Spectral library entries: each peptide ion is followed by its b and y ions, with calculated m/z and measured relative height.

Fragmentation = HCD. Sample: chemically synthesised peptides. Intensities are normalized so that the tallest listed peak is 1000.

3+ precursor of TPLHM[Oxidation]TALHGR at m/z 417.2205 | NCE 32
> Ion at 175.119, int. 170 <y1>
> Ion at 185.103, int. 420 <y3^2>
> Ion at 199.108, int. 150 <b2>
> Ion at 232.140, int. 420 <y2>
> Ion at 241.645, int. 100 <y4^2>
> Ion at 277.164, int. 70 <y5^2>
> Ion at 298.647, int. 110 <b5^2>
> Ion at 312.192, int. 30 <b3>
> Ion at 327.688, int. 20 <y6^2>
> Ion at 349.171, int. 60 <b6^2>
> Ion at 369.199, int. 1000 <y3>
> Ion at 401.205, int. 90 <y7^2>
> Ion at 449.251, int. 50 <b4>
> Ion at 469.735, int. 650 <y8^2>
> Ion at 482.283, int. 560 <y4>
> Ion at 526.277, int. 180 <y9^2>
> Ion at 553.320, int. 300 <y5>
> Ion at 574.803, int. 110 <y10^2>
> Ion at 596.286, int. 30 <b5>
> Ion at 654.368, int. 490 <y6>
> Ion at 697.334, int. 10 <b6>
> Ion at 768.371, int. 40 <b7>
> Ion at 801.404, int. 230 <y7>
> Ion at 938.463, int. 20 <y8>

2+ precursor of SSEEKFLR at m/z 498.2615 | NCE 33
> Ion at 175.071, int. 320 <b2>
> Ion at 175.119, int. 730 <y1>
> Ion at 282.187, int. 60 <y4^2>
> Ion at 288.203, int. 260 <y2>
> Ion at 304.114, int. 90 <b3>
> Ion at 346.708, int. 70 <y5^2>
> Ion at 411.229, int. 140 <y6^2>
> Ion at 433.157, int. 50 <b4>
> Ion at 435.271, int. 870 <y3>
> Ion at 454.745, int. 720 <y7^2>
> Ion at 563.366, int. 810 <y4>
> Ion at 692.409, int. 1000 <y5>
> Ion at 708.320, int. 70 <b6>
> Ion at 821.452, int. 690 <y6>
> Ion at 908.484, int. 90 <y7>

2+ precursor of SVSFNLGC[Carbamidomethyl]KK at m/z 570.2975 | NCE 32
> Ion at 147.113, int. 230 <y1>
> Ion at 187.108, int. 430 <b2>
> Ion at 274.140, int. 110 <b3>
> Ion at 275.208, int. 50 <y2>
> Ion at 360.197, int. 40 <y6^2>
> Ion at 433.731, int. 80 <y7^2>
> Ion at 435.238, int. 50 <y3>
> Ion at 477.247, int. 570 <y8^2>
> Ion at 492.260, int. 250 <y4>
> Ion at 497.245, int. 20 <b9^2>
> Ion at 526.781, int. 70 <y9^2>
> Ion at 535.251, int. 10 <b5>
> Ion at 605.344, int. 150 <y5>
> Ion at 648.335, int. 10 <b6>
> Ion at 719.387, int. 290 <y6>
> Ion at 866.455, int. 190 <y7>
> Ion at 953.487, int. 1000 <y8>
> Ion at 993.482, int. 20 <b9>

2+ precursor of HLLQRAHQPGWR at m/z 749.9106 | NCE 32
> Ion at 175.119, int. 1000 <y1>
> Ion at 251.150, int. 952 <b2>
> Ion at 364.234, int. 190 <b3>
> Ion at 492.778, int. 190 <b8^2>
> Ion at 515.273, int. 905 <y4>
> Ion at 569.815, int. 190 <b10^2>
> Ion at 624.839, int. 333 <y10^2>
> Ion at 643.331, int. 286 <y5>
> Ion at 648.394, int. 238 <b5>
> Ion at 662.855, int. 190 <b11^2>
> Ion at 780.390, int. 381 <y6>
> Ion at 851.427, int. 619 <y7>
> Ion at 856.490, int. 476 <b7>
> Ion at 984.549, int. 1000 <b8>
> Ion at 1324.702, int. 428 <b11>

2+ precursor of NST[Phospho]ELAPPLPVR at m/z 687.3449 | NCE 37
> Ion at 175.119, int. 80 <y1>
> Ion at 202.082, int. 70 <b2>
> Ion at 339.719, int. 80 <y6^2>
> Ion at 371.240, int. 100 <y3>
> Ion at 383.096, int. 50 <b3>
> Ion at 512.139, int. 50 <b4>
> Ion at 581.377, int. 90 <y5>
> Ion at 678.430, int. 1000 <y6>
> Ion at 749.467, int. 390 <y7>
> Ion at 862.551, int. 170 <y8>
> Ion at 991.594, int. 110 <y9>

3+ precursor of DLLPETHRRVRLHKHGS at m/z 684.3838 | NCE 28
> Ion at 106.050, int. 68 <y1>
> Ion at 229.118, int. 409 <b2>
> Ion at 300.130, int. 227 <y3>
> Ion at 342.202, int. 114 <b3>
> Ion at 428.225, int. 45 <y4>
> Ion at 669.345, int. 68 <b6>
> Ion at 742.427, int. 205 <y12^2>
> Ion at 812.463, int. 68 <b13^2>
> Ion at 834.469, int. 91 <y7>
> Ion at 855.475, int. 1000 <y14^2>
> Ion at 876.511, int. 387 <b14^2>
> Ion at 912.017, int. 114 <y15^2>

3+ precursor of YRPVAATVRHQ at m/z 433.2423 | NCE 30
> Ion at 147.076, int. 566 <y1>
> Ion at 220.622, int. 26 <y3^2>
> Ion at 258.650, int. 53 <b4^2>
> Ion at 270.156, int. 118 <y4^2>
> Ion at 284.135, int. 171 <y2>
> Ion at 294.169, int. 197 <b5^2>
> Ion at 320.172, int. 303 <b2>
> Ion at 320.680, int. 316 <y5^2>
> Ion at 329.687, int. 105 <b6^2>
> Ion at 356.198, int. 197 <y6^2>
> Ion at 380.211, int. 53 <b7^2>
> Ion at 391.717, int. 92 <y7^2>
> Ion at 417.224, int. 53 <b3>
> Ion at 440.236, int. 434 <y3>
> Ion at 489.778, int. 92 <y9^2>
> Ion at 507.796, int. 869 <b9^2>
> Ion at 516.293, int. 592 <b4>
> Ion at 539.305, int. 697 <y4>
> Ion at 567.828, int. 197 <y10^2>
> Ion at 576.325, int. 658 <b10^2>
> Ion at 587.330, int. 1000 <b5>
> Ion at 640.353, int. 881 <y5>
> Ion at 658.367, int. 474 <b6>
> Ion at 711.390, int. 434 <y6>
> Ion at 759.415, int. 132 <b7>
> Ion at 782.427, int. 184 <y7>
> Ion at 1014.584, int. 39 <b9>

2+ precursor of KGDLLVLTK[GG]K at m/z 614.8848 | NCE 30
> Ion at 147.113, int. 290 <y1>
> Ion at 186.124, int. 110 <b2>
> Ion at 301.151, int. 390 <b3>
> Ion at 389.251, int. 420 <y2>
> Ion at 414.235, int. 300 <b4>
> Ion at 490.298, int. 670 <y3>
> Ion at 527.319, int. 450 <b5>
> Ion at 541.832, int. 40 <b9^2>
> Ion at 550.837, int. 20 <y9^2>
> Ion at 603.382, int. 1000 <y4>
> Ion at 626.387, int. 570 <b6>
> Ion at 702.451, int. 1000 <y5>
> Ion at 739.471, int. 330 <b7>
> Ion at 815.535, int. 640 <y6>
> Ion at 840.519, int. 190 <b8>
> Ion at 928.619, int. 270 <y7>
> Ion at 1043.646, int. 220 <y8>
> Ion at 1082.657, int. 210 <b9>
> Ion at 1100.667, int. 670 <y9>

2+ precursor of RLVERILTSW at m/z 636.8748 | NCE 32
> Ion at 205.097, int. 667 <y1>
> Ion at 292.129, int. 1000 <y2>
> Ion at 534.830, int. 667 <b9^2>
> Ion at 775.446, int. 333 <y6>
> Ion at 1003.557, int. 667 <y8>
> Ion at 1116.641, int. 667 <y9>

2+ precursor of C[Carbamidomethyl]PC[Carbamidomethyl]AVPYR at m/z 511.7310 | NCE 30
> Ion at 175.119, int. 130 <y1>
> Ion at 258.091, int. 210 <b2>
> Ion at 338.182, int. 20 <y2>
> Ion at 383.189, int. 110 <y6^2>
> Ion at 418.121, int. 220 <b3>
> Ion at 431.716, int. 910 <y7^2>
> Ion at 435.235, int. 1000 <y3>
> Ion at 489.158, int. 140 <b4>
> Ion at 534.303, int. 460 <y4>
> Ion at 588.227, int. 120 <b5>
> Ion at 605.341, int. 620 <y5>
> Ion at 765.371, int. 860 <y6>
> Ion at 862.424, int. 220 <y7>

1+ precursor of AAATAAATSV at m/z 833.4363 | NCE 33
> Ion at 143.081, int. 189 <b2>
> Ion at 205.118, int. 108 <y2>
> Ion at 214.119, int. 406 <b3>
> Ion at 306.166, int. 95 <y3>
> Ion at 315.166, int. 852 <b4>
> Ion at 377.203, int. 14 <y4>
> Ion at 386.203, int. 1000 <b5>
> Ion at 448.240, int. 27 <y5>
> Ion at 457.241, int. 771 <b6>
> Ion at 528.278, int. 189 <b7>
> Ion at 629.325, int. 41 <b8>

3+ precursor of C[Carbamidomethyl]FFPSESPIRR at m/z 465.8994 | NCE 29
> Ion at 175.119, int. 100 <y1>
> Ion at 308.106, int. 170 <b2>
> Ion at 314.698, int. 110 <y5^2>
> Ion at 422.735, int. 80 <y7^2>
> Ion at 455.175, int. 60 <b3>
> Ion at 471.262, int. 1000 <y8^2>
> Ion at 541.357, int. 10 <y4>
> Ion at 544.796, int. 820 <y9^2>
> Ion at 618.330, int. 160 <y10^2>
> Ion at 628.389, int. 30 <y5>
> Ion at 844.464, int. 10 <y7>

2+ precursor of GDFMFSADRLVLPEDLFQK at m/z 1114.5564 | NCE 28
> Ion at 147.113, int. 80 <y1>
> Ion at 275.171, int. 280 <y2>
> Ion at 320.124, int. 80 <b3>
> Ion at 422.240, int. 310 <y3>
> Ion at 451.165, int. 40 <b4>
> Ion at 535.324, int. 450 <y4>
> Ion at 598.233, int. 30 <b5>
> Ion at 620.295, int. 20 <b11^2>
> Ion at 650.351, int. 150 <y5>
> Ion at 679.396, int. 50 <y11^2>
> Ion at 685.265, int. 20 <b6>
> Ion at 779.393, int. 30 <y6>
> Ion at 815.944, int. 30 <y14^2>
> Ion at 847.398, int. 40 <b15^2>
> Ion at 871.329, int. 40 <b8>
> Ion at 876.446, int. 1000 <y7>
> Ion at 889.478, int. 40 <y15^2>
> Ion at 903.940, int. 60 <b16^2>
> Ion at 954.998, int. 20 <y16^2>
> Ion at 977.474, int. 50 <b17^2>
> Ion at 989.530, int. 280 <y8>
> Ion at 1027.430, int. 50 <b9>
> Ion at 1028.532, int. 400 <y17^2>
> Ion at 1041.504, int. 50 <b18^2>
> Ion at 1088.599, int. 50 <y9>
> Ion at 1140.514, int. 60 <b10>
> Ion at 1201.683, int. 30 <y10>
> Ion at 1239.583, int. 380 <b11>
> Ion at 1352.667, int. 800 <b12>
> Ion at 1357.784, int. 80 <y11>
> Ion at 1578.762, int. 60 <b14>
> Ion at 1693.789, int. 130 <b15>
> Ion at 1953.942, int. 50 <b17>